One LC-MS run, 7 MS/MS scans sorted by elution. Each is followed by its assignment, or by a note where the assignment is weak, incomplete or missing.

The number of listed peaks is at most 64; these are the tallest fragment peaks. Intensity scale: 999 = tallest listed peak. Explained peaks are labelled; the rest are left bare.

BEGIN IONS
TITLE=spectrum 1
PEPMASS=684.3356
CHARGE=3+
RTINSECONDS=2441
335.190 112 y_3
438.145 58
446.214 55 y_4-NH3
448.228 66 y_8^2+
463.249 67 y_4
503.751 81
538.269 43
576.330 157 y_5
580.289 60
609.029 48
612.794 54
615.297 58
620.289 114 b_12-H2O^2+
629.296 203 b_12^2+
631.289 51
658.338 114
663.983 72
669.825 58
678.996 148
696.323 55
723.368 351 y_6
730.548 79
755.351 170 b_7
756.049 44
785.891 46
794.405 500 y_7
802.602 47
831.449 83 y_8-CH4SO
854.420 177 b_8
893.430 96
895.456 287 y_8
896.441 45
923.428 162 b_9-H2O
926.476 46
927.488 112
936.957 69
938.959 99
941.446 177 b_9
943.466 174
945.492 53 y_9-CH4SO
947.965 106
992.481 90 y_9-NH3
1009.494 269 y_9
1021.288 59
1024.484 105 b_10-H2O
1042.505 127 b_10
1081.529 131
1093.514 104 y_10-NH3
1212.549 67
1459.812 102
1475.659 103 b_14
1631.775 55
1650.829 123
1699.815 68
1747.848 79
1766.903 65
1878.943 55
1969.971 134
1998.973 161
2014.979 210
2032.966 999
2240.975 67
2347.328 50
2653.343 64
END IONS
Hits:
- SAELN[-17.0265]KEVSTNTAM[+15.9949]IQTSK | 65%
- none of these | 35%

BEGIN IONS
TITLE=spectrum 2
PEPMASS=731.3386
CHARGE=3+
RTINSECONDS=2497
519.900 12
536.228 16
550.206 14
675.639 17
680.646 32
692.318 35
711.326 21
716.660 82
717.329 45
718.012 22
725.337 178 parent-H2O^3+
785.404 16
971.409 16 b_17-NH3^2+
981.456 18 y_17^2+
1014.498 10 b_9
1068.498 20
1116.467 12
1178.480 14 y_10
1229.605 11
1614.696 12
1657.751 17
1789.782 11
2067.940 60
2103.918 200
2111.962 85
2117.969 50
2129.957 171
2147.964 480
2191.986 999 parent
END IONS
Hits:
- TEELNKEVASNTEM[+15.9949]IQTSK, carrying an aluminium ion in place of three protons (+23.958 Da) at an undetermined site | 35%
- none of these | 65%

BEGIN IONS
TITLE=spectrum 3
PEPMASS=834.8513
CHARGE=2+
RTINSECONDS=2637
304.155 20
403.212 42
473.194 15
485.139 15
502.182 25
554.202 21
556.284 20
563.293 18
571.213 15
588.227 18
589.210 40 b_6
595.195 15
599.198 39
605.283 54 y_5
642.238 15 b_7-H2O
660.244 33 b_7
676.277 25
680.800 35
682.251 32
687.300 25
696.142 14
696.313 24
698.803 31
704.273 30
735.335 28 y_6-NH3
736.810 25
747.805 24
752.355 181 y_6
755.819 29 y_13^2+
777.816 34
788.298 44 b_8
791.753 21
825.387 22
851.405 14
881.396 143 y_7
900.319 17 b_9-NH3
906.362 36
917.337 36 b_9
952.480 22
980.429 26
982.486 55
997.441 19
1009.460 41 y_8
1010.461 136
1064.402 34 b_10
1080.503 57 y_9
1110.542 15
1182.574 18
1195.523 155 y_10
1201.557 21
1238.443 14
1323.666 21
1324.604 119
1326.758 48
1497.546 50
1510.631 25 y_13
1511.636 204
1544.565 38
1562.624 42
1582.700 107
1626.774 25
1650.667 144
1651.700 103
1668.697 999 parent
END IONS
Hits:
- SAN[+0.9840]AEDAQEFSDVER | 95%
Matched intensity: 51%

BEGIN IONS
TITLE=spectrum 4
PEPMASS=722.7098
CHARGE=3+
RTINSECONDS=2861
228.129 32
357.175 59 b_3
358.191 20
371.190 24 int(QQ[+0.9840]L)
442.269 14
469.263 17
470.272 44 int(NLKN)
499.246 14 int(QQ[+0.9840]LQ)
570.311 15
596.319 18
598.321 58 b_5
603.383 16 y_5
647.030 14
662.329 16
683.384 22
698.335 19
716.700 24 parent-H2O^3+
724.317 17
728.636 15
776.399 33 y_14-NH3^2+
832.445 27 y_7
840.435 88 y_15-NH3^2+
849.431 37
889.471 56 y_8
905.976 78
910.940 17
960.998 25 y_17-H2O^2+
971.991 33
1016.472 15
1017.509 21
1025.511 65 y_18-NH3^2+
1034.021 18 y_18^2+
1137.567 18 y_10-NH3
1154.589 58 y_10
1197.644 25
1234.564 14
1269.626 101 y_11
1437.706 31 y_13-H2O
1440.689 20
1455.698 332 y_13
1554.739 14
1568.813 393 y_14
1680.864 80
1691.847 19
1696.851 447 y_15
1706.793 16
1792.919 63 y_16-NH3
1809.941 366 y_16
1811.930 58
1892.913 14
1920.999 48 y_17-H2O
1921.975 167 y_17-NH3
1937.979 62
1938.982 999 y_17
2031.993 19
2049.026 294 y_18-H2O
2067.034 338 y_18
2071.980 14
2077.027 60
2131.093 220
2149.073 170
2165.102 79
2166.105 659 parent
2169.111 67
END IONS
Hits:
- VQQ[+0.9840]LQISVDQHGDNLKNTK | 45%
- VQ[+0.9840]QLQISVDQHGDNLKNTK | 30%
- VQQLQ[+0.9840]ISVDQHGDNLKNTK | 25%

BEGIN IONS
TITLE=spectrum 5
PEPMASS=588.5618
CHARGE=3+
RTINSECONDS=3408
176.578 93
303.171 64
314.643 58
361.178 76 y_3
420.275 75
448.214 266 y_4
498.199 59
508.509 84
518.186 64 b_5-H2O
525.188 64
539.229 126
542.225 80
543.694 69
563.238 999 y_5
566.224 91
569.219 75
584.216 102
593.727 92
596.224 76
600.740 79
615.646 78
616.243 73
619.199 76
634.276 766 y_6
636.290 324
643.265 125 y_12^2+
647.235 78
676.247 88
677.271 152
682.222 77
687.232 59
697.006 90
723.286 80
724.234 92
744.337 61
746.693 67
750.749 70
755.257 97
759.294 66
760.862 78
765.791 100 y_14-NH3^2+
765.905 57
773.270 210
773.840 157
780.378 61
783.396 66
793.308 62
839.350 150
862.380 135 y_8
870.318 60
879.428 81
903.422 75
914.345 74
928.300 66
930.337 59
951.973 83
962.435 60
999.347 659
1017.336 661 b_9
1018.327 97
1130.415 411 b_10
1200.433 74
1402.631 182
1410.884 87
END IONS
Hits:
- SEDFGVNEDLADSDAR with an aluminium ion in place of three protons (+23.958 Da); the site is not settled | 40%
- none of these | 60%

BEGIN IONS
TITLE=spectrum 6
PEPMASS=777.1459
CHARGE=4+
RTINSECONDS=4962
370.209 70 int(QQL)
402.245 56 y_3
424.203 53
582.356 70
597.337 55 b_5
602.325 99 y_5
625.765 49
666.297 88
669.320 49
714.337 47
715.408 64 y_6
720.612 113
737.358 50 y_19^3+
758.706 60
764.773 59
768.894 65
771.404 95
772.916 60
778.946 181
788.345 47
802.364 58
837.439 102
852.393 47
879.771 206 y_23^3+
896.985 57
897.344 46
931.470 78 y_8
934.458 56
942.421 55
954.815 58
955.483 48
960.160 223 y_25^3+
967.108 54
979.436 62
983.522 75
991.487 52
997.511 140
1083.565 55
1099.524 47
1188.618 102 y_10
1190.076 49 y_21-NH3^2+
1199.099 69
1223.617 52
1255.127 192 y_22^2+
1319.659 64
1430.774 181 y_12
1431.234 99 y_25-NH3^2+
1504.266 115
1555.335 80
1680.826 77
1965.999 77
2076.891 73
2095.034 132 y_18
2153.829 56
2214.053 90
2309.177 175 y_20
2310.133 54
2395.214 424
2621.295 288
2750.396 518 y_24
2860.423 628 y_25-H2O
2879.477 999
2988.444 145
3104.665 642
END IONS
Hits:
- VQQLQISVDQHGDNLKNTK[+27.9949]SEIAELNR | 70%
- VQQLQISVDQHGDNLKNT[+27.9949]KSEIAELNR | 15%
- none of these | 15%

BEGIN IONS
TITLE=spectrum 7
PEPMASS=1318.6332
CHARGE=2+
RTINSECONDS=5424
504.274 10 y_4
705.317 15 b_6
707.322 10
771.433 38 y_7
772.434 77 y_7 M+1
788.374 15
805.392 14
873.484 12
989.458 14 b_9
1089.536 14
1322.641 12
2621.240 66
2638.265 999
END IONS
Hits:
- EFSNQVVGQVNVEM[+15.9949]DATPGIDLTR picked at isotope +1 | 50%
- none of these | 50%

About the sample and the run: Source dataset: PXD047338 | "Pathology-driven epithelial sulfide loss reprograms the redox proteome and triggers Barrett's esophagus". The sample under study is from Homo sapiens. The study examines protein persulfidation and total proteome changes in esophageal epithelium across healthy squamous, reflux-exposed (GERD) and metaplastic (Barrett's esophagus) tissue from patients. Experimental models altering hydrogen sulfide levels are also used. Sample details: material: esophageal biopsy. Digested with trypsin. The experiment used timsTOF Pro 2 as its mass spectrometer.